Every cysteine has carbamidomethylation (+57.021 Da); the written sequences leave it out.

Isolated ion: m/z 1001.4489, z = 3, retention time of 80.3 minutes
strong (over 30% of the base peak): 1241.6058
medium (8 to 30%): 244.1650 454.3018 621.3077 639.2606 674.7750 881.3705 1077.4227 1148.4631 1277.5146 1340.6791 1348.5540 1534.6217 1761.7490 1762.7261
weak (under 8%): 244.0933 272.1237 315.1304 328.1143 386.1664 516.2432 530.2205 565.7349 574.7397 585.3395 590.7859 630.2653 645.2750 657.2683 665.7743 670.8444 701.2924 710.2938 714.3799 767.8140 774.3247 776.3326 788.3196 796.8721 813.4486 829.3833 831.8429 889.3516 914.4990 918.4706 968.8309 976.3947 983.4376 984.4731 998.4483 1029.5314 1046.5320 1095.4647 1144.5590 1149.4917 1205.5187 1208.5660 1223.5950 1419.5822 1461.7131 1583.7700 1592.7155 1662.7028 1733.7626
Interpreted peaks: 244.1650 is y2 +PK | 454.3018 is y4 +PL | 585.3395 is y5 +M | 714.3799 is y6 +E | 813.4486 is y7 +V | 914.4990 is y8 +T | 1029.5314 is y9 +D | 1144.5590 is y10 +D | 1241.6058 is y11 +P | 621.3077 is y11^2+ | 1340.6791 is y12 +V | 670.8444 is y12^2+ | 1583.7700 is y14 +DQ | 516.2432 is b4 | 645.2750 is b5 +E | 774.3247 is b6 +E | 889.3516 is b7 +D | 976.3947 is b8 +S | 1077.4227 is b9 +T | 1148.4631 is b10 +A | 574.7397 is b10^2+ | 1277.5146 is b11 +E | 639.2606 is b11^2+ | 1348.5540 is b12 +A | 674.7750 is b12^2+ | 1419.5822 is b13 +A | 710.2938 is b13^2+ | 1534.6217 is b14 +D | 767.8140 is b14^2+ | 1662.7028 is b15 +Q | 831.8429 is b15^2+ | 1761.7490 is b16 +V | 881.3705 is b16^2+ | 1095.4647 is b20^2+ | 1223.5950 is y11-H2O | 530.2205 is b9-H2O^2+ | 565.7349 is b10-H2O^2+ | 630.2653 is b11-H2O^2+ | 665.7743 is b12-H2O^2+ | 701.2924 is b13-H2O^2+ | 244.0933 is int(DQ) | 272.1237 is int(AEA) | 315.1304 is int(ADQ) | 328.1143 is int(PDD) | 386.1664 is int(AADQ) | 657.2683 is int(PDDTVE)
Best hit: TREEEEDSTAEAADQVPDDTVEMPLPK
Assignment confidence: high, 99%
Alternatives: none
PTMs: none; Calculated monoisotopic mass: 3001.3346 Da; Precursor error: -3.2 ppm; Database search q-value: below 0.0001; Order not shown by the fragments: T1-E4, P24-L25, P26-K27

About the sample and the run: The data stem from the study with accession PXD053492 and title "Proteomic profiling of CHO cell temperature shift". The sample was prepared from Cricetulus griseus. Experimental condition: strain: CHO-K1 (monoclonal antibody producing); material: cells; medium: SFM-II; treatment: 37 °C (no shift). For digestion, trypsin was used. Precursors were fragmented using HCD; instrument: Orbitrap Eclipse.